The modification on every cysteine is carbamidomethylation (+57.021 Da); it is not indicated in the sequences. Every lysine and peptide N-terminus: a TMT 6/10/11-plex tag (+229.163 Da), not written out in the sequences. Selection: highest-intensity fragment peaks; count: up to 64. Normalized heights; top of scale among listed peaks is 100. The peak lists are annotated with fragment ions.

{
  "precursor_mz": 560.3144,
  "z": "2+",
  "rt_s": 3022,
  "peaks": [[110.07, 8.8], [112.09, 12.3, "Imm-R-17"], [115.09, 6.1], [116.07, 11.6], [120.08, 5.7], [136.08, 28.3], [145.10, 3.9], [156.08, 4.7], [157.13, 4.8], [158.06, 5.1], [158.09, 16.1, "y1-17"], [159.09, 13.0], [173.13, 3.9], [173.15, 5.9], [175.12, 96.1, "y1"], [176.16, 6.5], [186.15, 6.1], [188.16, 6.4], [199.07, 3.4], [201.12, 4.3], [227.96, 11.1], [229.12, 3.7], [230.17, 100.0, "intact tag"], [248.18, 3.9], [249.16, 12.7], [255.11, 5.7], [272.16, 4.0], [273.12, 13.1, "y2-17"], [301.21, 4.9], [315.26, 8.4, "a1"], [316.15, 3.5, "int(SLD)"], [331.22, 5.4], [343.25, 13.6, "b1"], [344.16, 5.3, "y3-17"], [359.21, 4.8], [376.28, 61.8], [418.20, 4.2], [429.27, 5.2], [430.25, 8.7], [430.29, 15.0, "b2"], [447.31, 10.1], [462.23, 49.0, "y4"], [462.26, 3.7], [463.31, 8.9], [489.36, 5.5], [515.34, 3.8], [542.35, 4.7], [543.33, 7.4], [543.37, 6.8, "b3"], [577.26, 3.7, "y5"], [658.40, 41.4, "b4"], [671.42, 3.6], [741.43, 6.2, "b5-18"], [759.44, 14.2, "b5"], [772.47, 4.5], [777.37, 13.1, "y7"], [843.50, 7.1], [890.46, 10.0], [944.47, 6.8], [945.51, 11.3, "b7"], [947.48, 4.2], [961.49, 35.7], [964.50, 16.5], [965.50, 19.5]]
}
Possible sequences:
  LSLDTADR | near certain
PTMs: only the fixed ones
Chemical formula: C44[13C]4H83N12[15N]O17
Precursor error: +0.7 ppm
Share of listed intensity explained: 51%
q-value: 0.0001
Source protein: LD21924p (Dmel\CG9300, Q9VW10)
Protein positions: 184-191
Neutral mass: 1118.614 Da
Residues the ladder does not order: A6-D7

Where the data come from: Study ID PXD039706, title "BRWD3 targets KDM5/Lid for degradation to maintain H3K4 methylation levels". Species: Drosophila melanogaster. Protease for the digest: trypsin. Note that the data were acquired on Orbitrap Fusion with HCD fragmentation.